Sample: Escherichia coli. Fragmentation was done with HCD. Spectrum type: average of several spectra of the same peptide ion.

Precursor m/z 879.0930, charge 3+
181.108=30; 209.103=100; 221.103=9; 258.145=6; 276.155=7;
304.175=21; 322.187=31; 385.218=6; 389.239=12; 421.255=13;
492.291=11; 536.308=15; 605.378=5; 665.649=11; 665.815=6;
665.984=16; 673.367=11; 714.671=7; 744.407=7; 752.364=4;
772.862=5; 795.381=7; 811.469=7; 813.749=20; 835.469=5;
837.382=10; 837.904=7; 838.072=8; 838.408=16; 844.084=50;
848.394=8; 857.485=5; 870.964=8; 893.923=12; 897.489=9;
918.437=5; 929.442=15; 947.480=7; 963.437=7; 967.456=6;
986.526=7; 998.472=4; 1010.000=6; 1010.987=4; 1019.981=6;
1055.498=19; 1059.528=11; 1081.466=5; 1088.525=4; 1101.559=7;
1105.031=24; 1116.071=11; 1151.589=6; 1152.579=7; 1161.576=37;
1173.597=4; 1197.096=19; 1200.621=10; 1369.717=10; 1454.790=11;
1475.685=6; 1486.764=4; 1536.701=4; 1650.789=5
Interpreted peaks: y2 +EK 276.155 | y3 +I 389.239 | y4 +F 536.308 | y5 +H 673.367 | y6 +A 744.407 | y7 +L 857.485 | y8 +E 986.526 | y9 +D 1101.559 | y10 +V 1200.621 | y12 +CD(+57.02) 1475.685 | b2 +HA 209.103 | b3 +I 322.187 | b4 +V 421.255 | b5 +A 492.291 | b6 +I 605.378 | b8 +TE 835.469 | y2-H2O 258.145 | b3-H2O 304.175 | a2 181.108
First choice: HAIVAITEHM(+57.02)CD(+57.02)VDELAHFIEK [0.45] / HAIVAITEH(+57.02)M(+57.02)CDVDELAHFIEK [0.25] / HAIVAITEH(+57.02)MCD(+57.02)VDELAHFIEK [0.25]
Too few site-determining ions to place the modification firmly.
Species: Escherichia coli